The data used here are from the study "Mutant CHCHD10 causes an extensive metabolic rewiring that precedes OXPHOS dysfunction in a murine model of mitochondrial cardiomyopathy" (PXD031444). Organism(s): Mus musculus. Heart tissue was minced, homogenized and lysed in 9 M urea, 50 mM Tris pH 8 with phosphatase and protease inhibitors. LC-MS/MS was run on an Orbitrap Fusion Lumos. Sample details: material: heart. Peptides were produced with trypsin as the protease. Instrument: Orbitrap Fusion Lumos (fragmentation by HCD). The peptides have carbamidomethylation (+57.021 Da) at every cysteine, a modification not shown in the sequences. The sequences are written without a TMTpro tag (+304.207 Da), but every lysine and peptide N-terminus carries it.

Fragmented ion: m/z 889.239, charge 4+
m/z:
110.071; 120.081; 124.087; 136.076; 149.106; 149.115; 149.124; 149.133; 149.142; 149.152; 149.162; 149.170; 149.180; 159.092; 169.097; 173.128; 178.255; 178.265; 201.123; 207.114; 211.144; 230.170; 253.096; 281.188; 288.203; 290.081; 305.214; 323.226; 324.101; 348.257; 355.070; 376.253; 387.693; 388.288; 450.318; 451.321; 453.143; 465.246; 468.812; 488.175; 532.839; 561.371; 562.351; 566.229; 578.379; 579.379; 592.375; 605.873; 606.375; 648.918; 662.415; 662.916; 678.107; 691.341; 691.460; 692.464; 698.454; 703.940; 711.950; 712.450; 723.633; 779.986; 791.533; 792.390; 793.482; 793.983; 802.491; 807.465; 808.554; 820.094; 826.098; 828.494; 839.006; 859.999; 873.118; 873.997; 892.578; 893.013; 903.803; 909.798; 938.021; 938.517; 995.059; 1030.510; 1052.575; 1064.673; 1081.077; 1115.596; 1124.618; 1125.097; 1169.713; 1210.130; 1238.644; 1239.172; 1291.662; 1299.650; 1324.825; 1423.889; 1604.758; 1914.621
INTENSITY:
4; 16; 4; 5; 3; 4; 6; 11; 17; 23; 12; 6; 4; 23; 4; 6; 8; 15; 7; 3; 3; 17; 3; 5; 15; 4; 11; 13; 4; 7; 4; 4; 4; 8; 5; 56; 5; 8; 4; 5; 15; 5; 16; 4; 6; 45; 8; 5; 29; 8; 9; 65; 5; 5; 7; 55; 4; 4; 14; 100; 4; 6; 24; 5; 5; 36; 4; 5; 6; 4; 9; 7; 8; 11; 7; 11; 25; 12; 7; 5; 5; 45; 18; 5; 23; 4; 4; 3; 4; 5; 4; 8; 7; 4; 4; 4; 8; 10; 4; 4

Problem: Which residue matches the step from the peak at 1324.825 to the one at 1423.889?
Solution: Observed difference: 99.064. Matching residue: valine (V). Residue mass: 99.068.

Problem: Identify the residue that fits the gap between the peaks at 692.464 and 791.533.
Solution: Here the gap is 99.069, a match for valine (V) with its residue mass of 99.068.

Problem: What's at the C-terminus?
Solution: Lysine, i.e. K.

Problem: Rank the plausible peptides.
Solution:
* AKQQFLVYCEIDGSGNGWTVLQK | 0.99

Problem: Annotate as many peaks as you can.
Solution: 120.081: imm(F) | 136.076: imm(Y) | 159.092: imm(W) | 173.128: internal TV-CO | 201.123: internal TV | 290.081: internal CE | 305.214: tag ion | 324.101: internal YC | 348.257: a1 | 376.253: b1 | 451.321: y1 | 453.143: internal YCE | 468.812: b3 2+ | 532.839: b4 2+ | 561.371: y2-H2O | 562.351: y2-NH3 | 566.229: internal YCEI | 579.379: y2 | 606.375: b5 2+ | 662.916: b6 2+ | 692.464: y3 | 703.940: b7-NH3 2+ | 712.450: b7 2+ | 791.533: y4 | 793.983: b8 2+ | 808.554: b2 | 873.997: b9 2+ | 892.578: y5 | 938.517: b10 2+ | 995.059: b11 2+ | 1052.575: b12 2+ | 1064.673: b4 | 1081.077: b13 2+ | 1115.596: b14-H2O 2+ | 1210.130: b16 2+ | 1238.644: b17 2+ | 1324.825: b6 | 1423.889: b7

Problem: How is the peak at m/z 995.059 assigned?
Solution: The peak at m/z 995.059 is b11 2+: the first 11 residues (AKQQFLVYCEI), charge 2+.

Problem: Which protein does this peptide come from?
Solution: Fibrinogen gamma chain (Fgg, Q8VCM7), residues 199 to 221.